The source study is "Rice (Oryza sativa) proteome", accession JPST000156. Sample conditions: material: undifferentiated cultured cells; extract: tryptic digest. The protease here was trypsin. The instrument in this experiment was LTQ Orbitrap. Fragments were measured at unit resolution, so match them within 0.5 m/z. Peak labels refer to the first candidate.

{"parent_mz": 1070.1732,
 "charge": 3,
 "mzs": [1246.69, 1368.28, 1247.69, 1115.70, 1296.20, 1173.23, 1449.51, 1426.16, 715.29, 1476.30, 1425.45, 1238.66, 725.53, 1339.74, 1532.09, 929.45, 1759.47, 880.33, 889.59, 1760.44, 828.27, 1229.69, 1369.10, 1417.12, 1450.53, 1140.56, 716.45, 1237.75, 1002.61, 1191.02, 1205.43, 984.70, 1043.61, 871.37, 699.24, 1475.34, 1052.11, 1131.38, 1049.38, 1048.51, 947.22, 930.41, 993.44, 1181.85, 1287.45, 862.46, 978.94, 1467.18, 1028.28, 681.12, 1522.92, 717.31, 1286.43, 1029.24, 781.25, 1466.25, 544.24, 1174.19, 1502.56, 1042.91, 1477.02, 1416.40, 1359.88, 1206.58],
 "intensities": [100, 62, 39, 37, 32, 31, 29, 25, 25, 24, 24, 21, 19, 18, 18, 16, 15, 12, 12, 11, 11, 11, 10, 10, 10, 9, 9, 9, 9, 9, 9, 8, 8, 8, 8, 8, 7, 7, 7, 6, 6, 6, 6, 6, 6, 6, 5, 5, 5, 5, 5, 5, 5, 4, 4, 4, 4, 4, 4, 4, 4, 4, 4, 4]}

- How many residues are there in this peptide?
  30 residues long.

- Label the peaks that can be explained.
  * 544.24 = y5
* 715.29 = y7 +GN
* 828.27 = y8 +L
* 929.45 = y9 +T
* 1205.43 = y11 +EF
* 1449.51 = y13 +PF
* 725.53 = y13 2+
* 889.59 = y16 2+ +RGD
* 1028.28 = y18 2+ +YD
* 1115.70 = y20 2+ +SS
* 1173.23 = y21 2+ +D
* 1246.69 = y22 2+ +F
* 1296.20 = y23 2+ +V
* 1339.74 = y24 2+ +S
* 1368.28 = y25 2+ +G
* 1476.30 = y27 2+ +TD
* 984.70 = y27 3+
* 1759.47 = b17
* 1002.61 = b19 2+ +PF
* 1140.56 = b21 2+ +EF
* 1191.02 = b22 2+ +T
* 699.24 = b8-H2O
* 871.37 = b17-H2O 2+
* 993.44 = b19-H2O 2+
* 1131.38 = b21-H2O 2+
* 1181.85 = b22-H2O 2+
* 880.33 = b17 2+ or y16-H2O 2+
* 1425.45 = b27 2+ or y26 2+
* 716.45 = y7 isotope
* 930.41 = y9 isotope
* 1206.58 = y11 isotope
* 1450.53 = y13 isotope
* 1760.44 = b17 isotope

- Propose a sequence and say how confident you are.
  1. GSLTDGSVFDSSYDRGDPFEFTLGNGQVIK: confident, 99%

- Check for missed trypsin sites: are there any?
  The sequence shows 1: after R15.

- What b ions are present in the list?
  b17, b19, b21 and b22.